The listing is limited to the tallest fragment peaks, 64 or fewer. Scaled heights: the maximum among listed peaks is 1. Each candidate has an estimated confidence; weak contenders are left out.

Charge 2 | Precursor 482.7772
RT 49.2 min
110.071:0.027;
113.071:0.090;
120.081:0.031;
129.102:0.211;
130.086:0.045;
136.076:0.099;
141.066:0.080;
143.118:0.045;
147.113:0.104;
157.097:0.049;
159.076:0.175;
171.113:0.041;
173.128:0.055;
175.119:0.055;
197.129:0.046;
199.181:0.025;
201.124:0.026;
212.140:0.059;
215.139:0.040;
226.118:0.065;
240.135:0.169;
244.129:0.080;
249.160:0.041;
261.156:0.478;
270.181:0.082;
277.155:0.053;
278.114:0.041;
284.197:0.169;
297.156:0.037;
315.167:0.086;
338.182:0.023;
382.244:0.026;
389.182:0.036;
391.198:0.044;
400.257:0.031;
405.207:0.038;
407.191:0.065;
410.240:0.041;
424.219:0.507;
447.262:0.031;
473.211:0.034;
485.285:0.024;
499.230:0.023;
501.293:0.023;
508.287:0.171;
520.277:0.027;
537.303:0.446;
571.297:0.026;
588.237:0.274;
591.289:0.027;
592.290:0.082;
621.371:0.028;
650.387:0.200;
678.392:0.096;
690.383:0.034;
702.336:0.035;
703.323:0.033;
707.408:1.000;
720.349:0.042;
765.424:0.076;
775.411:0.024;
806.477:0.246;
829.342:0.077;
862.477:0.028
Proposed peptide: GTVGIIYNK (confidence 99%)
Molecular formula: C44H73N11O13 | Calculated monoisotopic mass: 963.5389 Da | Error: +0.9 ppm | Cleavages seen: 7 of 8 | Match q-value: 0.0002 | Neutral mass: 963.540 Da | Residues whose order the peaks leave open: G1-T2
Assignments: {"y6": 707.408, "y3": 424.219, "y2": 261.156, "y4": 537.303, "y7": 806.477, "y1-H2O": 129.102, "y5": 650.387, "b2": 159.076, "int. GII": 284.197, "b3-H2O": 240.135, "y1": 147.113, "imm(Y)": 136.076, "b4": 315.167, "int. VGI": 270.181, "b2-H2O": 141.066, "y2-NH3": 244.129, "y3-NH3": 407.191, "int. TV-CO": 173.128, "int. IY": 277.155, "int. VG": 157.097, "y1-NH3": 130.086, "int. GI-CO": 143.118, "int. IYN": 391.198, "int. GI": 171.113, "b5-H2O": 410.240, "int. IY-CO": 249.160, "int. YN": 278.114, "b4-H2O": 297.156, "y6-NH3": 690.383, "int. GIIY": 447.262, "y4-NH3": 520.277, "int. TV": 201.124}

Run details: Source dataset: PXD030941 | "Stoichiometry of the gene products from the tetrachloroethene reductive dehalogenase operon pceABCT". The proteins were cleaved with trypsin. Which instrument? Orbitrap Exploris 480.